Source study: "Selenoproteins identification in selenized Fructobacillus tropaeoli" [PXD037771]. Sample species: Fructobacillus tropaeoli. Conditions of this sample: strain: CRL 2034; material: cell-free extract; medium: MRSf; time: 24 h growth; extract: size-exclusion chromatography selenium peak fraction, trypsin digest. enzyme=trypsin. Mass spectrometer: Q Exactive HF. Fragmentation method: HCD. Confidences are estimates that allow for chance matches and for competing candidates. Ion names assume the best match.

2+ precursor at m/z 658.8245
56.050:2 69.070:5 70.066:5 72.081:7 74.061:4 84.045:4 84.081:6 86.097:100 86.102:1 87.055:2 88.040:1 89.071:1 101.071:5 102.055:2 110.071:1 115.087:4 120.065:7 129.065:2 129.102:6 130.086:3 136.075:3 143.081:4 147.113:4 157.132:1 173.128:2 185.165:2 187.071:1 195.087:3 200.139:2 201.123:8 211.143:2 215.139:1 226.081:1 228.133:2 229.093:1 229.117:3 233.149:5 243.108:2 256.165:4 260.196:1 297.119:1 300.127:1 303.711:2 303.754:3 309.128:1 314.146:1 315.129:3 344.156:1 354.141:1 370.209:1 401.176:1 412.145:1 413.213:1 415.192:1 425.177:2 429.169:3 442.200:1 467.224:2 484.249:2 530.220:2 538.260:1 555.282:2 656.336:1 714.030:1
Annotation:
mz,ion
120.065,y1
233.149,y2
143.081,b2
256.165,b3
370.209,b4
484.249,b5
555.282,b6
656.336,b7
102.055,y1-H2O
215.139,y2-H2O
467.224,b5-NH3
538.260,b6-NH3
115.087,a2
187.071,internal-AD
200.139,internal-IN-CO
201.123,internal-DI-CO
228.133,internal-IN
229.093,internal-NN
229.117,internal-DI
243.108,internal-NQ
300.127,internal-NNA
314.146,internal-NQA
315.129,internal-QAD
344.156,internal-TNQ
401.176,internal-NNAT
413.213,internal-AINN
415.192,internal-ATNQ
429.169,internal-NQAD
74.061,immonium T
84.045,immonium Q-NH3
86.097,immonium L/I
87.055,immonium N
88.040,immonium D
101.071,immonium Q
Candidate: AAINNATNQADIT
Confidence: confident, 99%
Molecular formula: C53H89N17O22; Calculated mass: 1315.6368 Da; Mass error: -1.8 ppm; Bonds covered: 8 of 12; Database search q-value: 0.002; Source protein: Exopolysaccharide export protein/domain GumC/Wzc1 (GumC) (R53137_KAKDMLNK_00104, A0ABN9YNG7); Observed mass: 1315.634 Da; Cleavage: one end was not made by the enzyme